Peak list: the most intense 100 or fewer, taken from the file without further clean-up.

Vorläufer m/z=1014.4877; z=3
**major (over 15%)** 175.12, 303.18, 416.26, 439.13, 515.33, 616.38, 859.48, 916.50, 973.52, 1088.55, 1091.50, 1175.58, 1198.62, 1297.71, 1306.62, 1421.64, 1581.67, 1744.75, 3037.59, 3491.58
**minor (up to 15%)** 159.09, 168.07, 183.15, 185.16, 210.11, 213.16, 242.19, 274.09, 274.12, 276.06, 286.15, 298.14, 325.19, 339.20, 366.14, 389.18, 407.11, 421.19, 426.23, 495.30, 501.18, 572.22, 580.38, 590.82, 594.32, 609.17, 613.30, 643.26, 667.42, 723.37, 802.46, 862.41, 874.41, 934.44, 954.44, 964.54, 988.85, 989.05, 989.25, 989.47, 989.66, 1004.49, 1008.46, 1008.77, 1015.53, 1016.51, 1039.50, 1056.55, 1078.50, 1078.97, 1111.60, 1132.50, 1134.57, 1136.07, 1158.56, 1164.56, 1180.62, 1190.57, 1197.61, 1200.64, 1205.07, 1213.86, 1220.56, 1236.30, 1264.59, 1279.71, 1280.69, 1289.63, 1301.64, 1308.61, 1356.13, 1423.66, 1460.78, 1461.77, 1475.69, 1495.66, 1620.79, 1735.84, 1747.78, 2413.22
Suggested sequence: IKPLQSPAEFSVYC(cam)DMSDGGGWTVIQR
P(correct): 99%
Competing matches: -
Modified residues: carbamidomethylation on C14
Formula: C134H205N35O42S2
Monoisotopic mass: 3040.4423 Da
Intensity explained: 74%
Backbone bonds with an ion: 21 of 26
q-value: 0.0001
Protein match: Fibrinogen-like protein 1 (FGL1, Q08830)
Location: 99-125
Measured neutral mass: 3040.441 Da
Identified fragments: y1 175.12; y2 303.18; y3 416.26; y4 515.33; y5 616.38; y6 802.46; y7 859.48; y8 916.50; y9 973.52; y10 1088.55; y11 1175.58; y12 1306.62; y13 1421.64; y14 1581.67; y15 1744.75; b2 242.19; b5 580.38; b6 667.42; b9 964.54; b10 1111.60; b11 1198.62; b12 1297.71; b13 1460.78; b14 1620.79; b15 1735.84; y2-NH3 286.15; y11-NH3 1158.56; b11-H2O 1180.62; b11-H2O²⁺ 590.82; b12-H2O 1279.71; b12-NH3 1280.69; internal VI-CO 185.16; internal VI 213.16; internal C(cam)D 276.06; internal PAE 298.14; internal PLQ 339.20; internal C(cam)DM 407.11; internal PLQS 426.23; internal YC(cam)D 439.13; internal PLQSPA 594.32; W immonium 159.09

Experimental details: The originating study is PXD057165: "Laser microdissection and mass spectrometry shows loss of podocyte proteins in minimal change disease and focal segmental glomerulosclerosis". The sample was prepared from Homo sapiens. Recorded for this sample: material: kidney glomeruli (laser-microdissected, FFPE biopsy); clinical group: membranous nephropathy. The digest was prepared with trypsin. What were the spectra measured on? Q Exactive.